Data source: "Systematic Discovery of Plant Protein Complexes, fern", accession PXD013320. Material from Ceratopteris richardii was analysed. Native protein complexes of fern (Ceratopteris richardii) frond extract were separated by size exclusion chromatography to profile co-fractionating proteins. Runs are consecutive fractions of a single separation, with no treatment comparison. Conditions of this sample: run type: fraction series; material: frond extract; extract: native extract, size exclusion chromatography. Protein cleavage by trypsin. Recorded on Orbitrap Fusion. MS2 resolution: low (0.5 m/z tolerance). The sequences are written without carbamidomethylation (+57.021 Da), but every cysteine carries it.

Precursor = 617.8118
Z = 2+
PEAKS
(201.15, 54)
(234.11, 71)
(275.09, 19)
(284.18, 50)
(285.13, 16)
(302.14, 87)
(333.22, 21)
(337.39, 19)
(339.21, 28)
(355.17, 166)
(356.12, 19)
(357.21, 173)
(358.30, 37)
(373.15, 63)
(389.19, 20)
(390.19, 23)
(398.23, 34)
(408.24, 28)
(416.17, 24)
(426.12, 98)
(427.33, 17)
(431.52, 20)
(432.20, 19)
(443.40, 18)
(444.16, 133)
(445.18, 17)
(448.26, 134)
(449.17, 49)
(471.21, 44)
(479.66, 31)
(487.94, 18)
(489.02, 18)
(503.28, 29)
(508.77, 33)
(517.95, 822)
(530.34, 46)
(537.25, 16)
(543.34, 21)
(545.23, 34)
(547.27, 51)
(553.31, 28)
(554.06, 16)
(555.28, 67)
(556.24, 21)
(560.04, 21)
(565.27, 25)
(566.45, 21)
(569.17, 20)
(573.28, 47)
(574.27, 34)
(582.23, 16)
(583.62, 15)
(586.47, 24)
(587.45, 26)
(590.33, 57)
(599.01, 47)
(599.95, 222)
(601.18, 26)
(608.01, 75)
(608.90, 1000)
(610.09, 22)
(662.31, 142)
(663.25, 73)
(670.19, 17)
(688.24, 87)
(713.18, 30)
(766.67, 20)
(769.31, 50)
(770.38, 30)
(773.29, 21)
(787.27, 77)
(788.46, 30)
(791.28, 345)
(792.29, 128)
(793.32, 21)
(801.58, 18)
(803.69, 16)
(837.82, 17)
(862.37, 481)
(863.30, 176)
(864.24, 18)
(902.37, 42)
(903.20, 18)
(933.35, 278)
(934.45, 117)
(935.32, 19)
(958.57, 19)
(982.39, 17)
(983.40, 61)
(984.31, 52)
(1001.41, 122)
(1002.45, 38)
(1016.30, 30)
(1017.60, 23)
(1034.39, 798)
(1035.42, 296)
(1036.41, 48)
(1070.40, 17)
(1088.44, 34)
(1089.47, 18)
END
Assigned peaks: y2 = 234.11, y3 = 333.22, y4 = 448.26, y5 = 547.27, y6 = 662.31, y7 = 791.28, y8 = 862.37, y9 = 933.35, y10 = 1034.39, y10(2+) = 517.95, b2 = 201.15, b3 = 302.14, b4 = 373.15, b5 = 444.16, b6 = 573.28, b7 = 688.24, b8 = 787.27, b9 = 902.37, b10 = 1001.41, b11 = 1088.44, y7-H2O = 773.29, b3-H2O = 284.18, b4-H2O = 355.17, b5-H2O = 426.12, b6-H2O = 555.28, b8-H2O = 769.31, b10-H2O = 983.40, a5 = 416.17, a6 = 545.23, prec-H2O(2+) = 608.90, b4-H2O+i = 356.12, b5+i = 445.18, y4+i = 449.17, b6-H2O+i = 556.24, y6+i = 663.25, b8-H2O+i = 770.38, b8+i = 788.46, y7+i = 792.29, y8+i = 863.30, b9+i = 903.20, y9+i = 934.45, b10+i = 1002.45, y10+i = 1035.42, b11+i = 1089.47
Interpretation: SITAAEDVDVSK (prob. 99%)
Modifications: none | Elemental formula: C51H87N13O22 | Calculated mass: 1233.6089 Da | Bond coverage: 10 of 11 | Protein: Uncharacterized protein (KP509_02G050700, A0A8T2V5R5) | Location: 62-73 | Termini: one end was not made by the enzyme